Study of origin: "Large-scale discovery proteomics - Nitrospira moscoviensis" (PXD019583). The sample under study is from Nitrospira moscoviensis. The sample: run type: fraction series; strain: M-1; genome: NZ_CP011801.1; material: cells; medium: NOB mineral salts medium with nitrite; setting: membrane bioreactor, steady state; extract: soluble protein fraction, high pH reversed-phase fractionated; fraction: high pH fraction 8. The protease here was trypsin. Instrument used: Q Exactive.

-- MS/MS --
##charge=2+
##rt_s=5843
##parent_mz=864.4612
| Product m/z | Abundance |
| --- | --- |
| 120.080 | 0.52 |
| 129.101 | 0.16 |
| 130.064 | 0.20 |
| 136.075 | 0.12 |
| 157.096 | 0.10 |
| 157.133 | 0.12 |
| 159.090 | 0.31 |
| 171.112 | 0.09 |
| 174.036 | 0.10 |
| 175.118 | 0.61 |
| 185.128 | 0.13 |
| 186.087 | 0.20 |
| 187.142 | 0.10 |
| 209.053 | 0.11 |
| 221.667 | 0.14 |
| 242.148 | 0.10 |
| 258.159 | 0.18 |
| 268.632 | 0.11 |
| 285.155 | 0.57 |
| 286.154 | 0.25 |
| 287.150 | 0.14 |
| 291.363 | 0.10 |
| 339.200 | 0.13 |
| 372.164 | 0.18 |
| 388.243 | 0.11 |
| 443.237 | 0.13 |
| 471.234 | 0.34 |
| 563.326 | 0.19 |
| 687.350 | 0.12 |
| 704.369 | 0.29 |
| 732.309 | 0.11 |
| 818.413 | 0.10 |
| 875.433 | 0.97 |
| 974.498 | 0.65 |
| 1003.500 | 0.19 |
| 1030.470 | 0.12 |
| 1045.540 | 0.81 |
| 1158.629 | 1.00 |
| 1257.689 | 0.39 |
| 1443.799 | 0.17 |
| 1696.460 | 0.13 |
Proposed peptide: VGQWVLAVGNPFGLDR
How sure: 0.99
Alternative assignments: -
Calculated mass: 1726.9155 Da | Error: -4.4 ppm | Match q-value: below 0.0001 | Residues the ladder does not order: V1-G2, P11-D15
Fragment annotation: 120.080 = imm F | 129.101 = a2 | 157.096 = b2 | 157.133 = int. LA-28 | 159.090 = imm W | 171.112 = int. AV | 175.118 = y1 | 185.128 = int. LA | 186.087 = int. GQ | 258.159 = int. WV-28 | 285.155 = b3 | 286.154 = int. WV | 372.164 = int. GQW | 443.237 = a4 | 471.234 = b4 | 687.350 = y6-17 | 704.369 = y6 | 818.413 = y7 | 875.433 = y8 | 974.498 = y9 | 1045.540 = y10 | 1158.629 = y11 | 1257.689 = y12